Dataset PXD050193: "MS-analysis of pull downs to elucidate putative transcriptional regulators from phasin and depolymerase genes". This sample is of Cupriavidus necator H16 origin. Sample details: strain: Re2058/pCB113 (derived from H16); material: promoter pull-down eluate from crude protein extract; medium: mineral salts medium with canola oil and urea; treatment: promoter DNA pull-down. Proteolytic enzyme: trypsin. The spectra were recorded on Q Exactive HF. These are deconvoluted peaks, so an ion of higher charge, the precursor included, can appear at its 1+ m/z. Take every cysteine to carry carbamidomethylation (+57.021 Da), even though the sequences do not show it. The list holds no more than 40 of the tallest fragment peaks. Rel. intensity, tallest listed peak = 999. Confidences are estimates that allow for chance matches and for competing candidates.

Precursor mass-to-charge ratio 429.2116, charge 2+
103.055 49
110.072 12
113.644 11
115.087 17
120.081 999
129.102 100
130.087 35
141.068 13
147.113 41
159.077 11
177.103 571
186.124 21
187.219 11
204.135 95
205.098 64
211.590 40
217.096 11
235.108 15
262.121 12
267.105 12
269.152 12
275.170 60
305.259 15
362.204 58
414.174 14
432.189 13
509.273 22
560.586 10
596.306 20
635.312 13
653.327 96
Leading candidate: GFGSFSAGK (99%)
Calculated mass: 856.4079 Da
Bonds covered: 7 of 8
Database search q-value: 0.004
Species: Cupriavidus necator
Precursor neutral mass: 856.409 Da
Order taken from the database: G1-F2
Ions assigned: 120.081: imm(F), 129.102: y(1)-H2O, 130.087: y(1)-NH3, 147.113: y(1), 159.077: internal SA, 177.103: a(2), 186.124: y(2)-H2O, 204.135: y(2), 205.098: b(2), 217.096: internal SF-H2O, 235.108: internal SF, 262.121: b(3), 275.170: y(3), 362.204: y(4), 509.273: y(5), 596.306: y(6), 635.312: y(7)-H2O, 653.327: y(7)